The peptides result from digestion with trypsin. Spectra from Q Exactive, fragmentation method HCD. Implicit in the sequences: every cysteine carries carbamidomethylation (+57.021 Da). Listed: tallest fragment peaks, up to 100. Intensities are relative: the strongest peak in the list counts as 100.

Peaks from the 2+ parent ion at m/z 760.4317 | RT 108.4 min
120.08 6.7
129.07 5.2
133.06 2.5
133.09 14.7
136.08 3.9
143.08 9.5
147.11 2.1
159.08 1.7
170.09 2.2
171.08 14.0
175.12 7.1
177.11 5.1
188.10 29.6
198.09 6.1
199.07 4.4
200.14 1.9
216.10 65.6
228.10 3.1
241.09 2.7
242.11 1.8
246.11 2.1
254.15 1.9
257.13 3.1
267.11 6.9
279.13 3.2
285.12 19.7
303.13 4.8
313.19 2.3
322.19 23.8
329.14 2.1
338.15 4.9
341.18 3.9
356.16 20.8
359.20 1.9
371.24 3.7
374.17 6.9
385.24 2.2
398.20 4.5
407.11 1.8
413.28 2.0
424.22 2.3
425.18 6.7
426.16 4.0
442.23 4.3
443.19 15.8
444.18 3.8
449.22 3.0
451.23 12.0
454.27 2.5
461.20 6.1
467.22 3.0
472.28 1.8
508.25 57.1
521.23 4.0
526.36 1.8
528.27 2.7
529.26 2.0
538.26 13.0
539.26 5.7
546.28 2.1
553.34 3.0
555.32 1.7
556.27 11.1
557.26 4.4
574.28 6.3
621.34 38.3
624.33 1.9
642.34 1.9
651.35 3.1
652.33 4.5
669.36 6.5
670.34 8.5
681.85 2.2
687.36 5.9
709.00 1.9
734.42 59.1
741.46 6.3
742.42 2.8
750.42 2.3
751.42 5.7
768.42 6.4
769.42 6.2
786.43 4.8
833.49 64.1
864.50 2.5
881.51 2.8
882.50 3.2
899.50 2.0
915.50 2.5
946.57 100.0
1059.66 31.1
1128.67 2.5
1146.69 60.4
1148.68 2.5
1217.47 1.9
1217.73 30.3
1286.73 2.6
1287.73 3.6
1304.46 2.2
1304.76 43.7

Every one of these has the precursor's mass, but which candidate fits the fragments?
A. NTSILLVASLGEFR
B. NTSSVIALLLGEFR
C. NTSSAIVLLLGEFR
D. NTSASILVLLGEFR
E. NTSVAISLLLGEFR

D, that is, NTSASILVLLGEFR. Matching the b and y ions to the spectrum gives 10 for A, 11 for B, 15 for C, 19 for D and 11 for E.

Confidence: 99%
Fragment matches: imm. F = 120.08; int. SA = 159.08; y1 = 175.12; a2 = 188.10; b2-H2O = 198.09; b2-NH3 = 199.07; b2 = 216.10; int. SAS-H2O = 228.10; int. SAS = 246.11; b3-H2O = 285.12; b3 = 303.13; y2 = 322.19; b4-H2O = 356.16; int. SASI = 359.20; b4 = 374.17; int. ASIL = 385.24; int. SILV = 413.28; b5-H2O = 443.19; b5-NH3 = 444.18; y3 = 451.23; b5 = 461.20; y4 = 508.25; b6-H2O = 556.27; b6 = 574.28; y5 = 621.34; b7-H2O = 669.36; b7-NH3 = 670.34; b7 = 687.36; y6 = 734.42; p-H2O 2+ = 751.42; b8-H2O = 768.42; b8-NH3 = 769.42; b8 = 786.43; y7 = 833.49; b9-H2O = 881.51; b9-NH3 = 882.50; y8 = 946.57; y9 = 1059.66; y10 = 1146.69; y11 = 1217.73; y12-NH3 = 1287.73; y12 = 1304.76